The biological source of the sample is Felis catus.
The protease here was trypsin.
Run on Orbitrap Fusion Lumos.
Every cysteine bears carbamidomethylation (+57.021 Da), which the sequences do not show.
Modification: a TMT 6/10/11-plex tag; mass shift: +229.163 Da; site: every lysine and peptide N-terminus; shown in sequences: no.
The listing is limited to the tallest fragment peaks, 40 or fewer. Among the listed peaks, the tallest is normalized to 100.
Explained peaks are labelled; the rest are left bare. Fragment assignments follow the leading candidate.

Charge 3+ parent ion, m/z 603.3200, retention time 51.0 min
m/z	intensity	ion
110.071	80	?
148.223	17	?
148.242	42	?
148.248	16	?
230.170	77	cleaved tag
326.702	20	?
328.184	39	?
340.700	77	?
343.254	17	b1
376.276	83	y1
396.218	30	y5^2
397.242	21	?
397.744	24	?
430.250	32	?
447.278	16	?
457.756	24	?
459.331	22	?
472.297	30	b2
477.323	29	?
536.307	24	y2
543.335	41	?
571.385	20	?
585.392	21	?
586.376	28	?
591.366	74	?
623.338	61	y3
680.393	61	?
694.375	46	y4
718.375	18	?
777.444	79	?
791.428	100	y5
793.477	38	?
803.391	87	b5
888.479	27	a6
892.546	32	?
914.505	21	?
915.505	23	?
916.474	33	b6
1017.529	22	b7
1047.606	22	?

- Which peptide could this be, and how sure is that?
  - LENCGLTPASCK [confident, 99%]

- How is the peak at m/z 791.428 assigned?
  The m/z 791.428 peak is y5, meaning the last 5 residues (PASCK), charge 1+.

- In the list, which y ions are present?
  y1, y2, y3, y4 and y5.